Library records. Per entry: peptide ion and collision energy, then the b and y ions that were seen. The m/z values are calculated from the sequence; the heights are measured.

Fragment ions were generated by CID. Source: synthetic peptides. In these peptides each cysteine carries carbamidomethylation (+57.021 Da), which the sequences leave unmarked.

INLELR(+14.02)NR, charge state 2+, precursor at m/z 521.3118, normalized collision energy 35
175.12 150 y1+
228.13 470 b2+
286.68 999 y4++
289.16 200 y2+
341.22 130 b3+
351.21 80 y5++
377.23 40 b6++
407.75 440 y6++
434.26 70 b7++
459.28 100 y3+
464.77 450 y7++
470.26 360 b4+
572.36 220 y4+
583.34 60 b5+
701.41 70 y5+
753.46 150 b6+
814.49 70 y6+
867.50 290 b7+
928.53 20 y7+

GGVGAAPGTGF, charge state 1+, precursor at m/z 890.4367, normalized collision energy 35
324.16 10 y3+
413.21 30 b6+
478.23 999 y5+
549.27 150 y6+
567.29 10 b8+
668.34 110 b9+
677.33 20 y8+
725.36 60 b10+
776.39 20 y9+
833.42 40 y10+

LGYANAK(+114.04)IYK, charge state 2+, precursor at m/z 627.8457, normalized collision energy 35
310.18 290 y2+
334.18 190 b3+
405.21 100 b4+
423.26 290 y3+
425.74 30 y6++
461.26 80 y7++
519.26 110 b5+
542.79 939 y8++
571.30 639 y9++
590.29 110 b6+
665.40 519 y4+
736.44 460 y5+
832.43 220 b7+
850.48 999 y6+
921.52 689 y7+
945.52 270 b8+
1084.58 100 y8+
1108.58 250 b9+
1141.60 90 y9+

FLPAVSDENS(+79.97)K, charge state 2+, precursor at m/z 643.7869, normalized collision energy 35
261.16 40 b2+
314.11 30 y2+
358.21 10 b3+
429.25 10 b4+
465.18 220 y8++
513.71 999 y9++
528.32 60 b5+
557.20 30 y4+
615.35 200 b6+
759.26 40 y6+
858.32 10 y7+
859.42 10 b8+
929.36 20 y8+
973.46 20 b9+
1026.41 170 y9+
1139.50 10 y10+
1140.46 20 b10+

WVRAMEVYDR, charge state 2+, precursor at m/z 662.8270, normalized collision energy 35
286.15 30 b2+
290.15 10 y2+
436.73 60 b7++
442.26 90 b3+
453.21 50 y3+
513.29 30 b4+
518.26 20 b8++
520.25 70 y8++
552.28 370 y4+
569.79 30 y9++
644.33 250 b5+
681.32 60 y5+
773.38 450 b6+
812.36 100 y6+
872.44 210 b7+
883.40 300 y7+
1035.51 120 b8+
1150.54 999 b9+

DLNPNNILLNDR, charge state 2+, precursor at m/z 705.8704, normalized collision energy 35
229.12 40 b2+
290.15 30 y2+
343.16 110 b3+
404.19 140 y3+
440.21 10 b4+
517.27 200 y4+
534.79 440 y9++
554.26 20 b5+
591.81 839 y10++
630.36 330 y5+
648.36 20 y11++
668.30 40 b6+
743.44 80 y6+
781.38 140 b7+
857.48 50 y7+
894.47 100 b8+
971.53 20 y8+
1007.55 100 b9+
1068.58 999 y9+
1121.59 30 b10+
1182.62 50 y10+
1236.62 10 b11+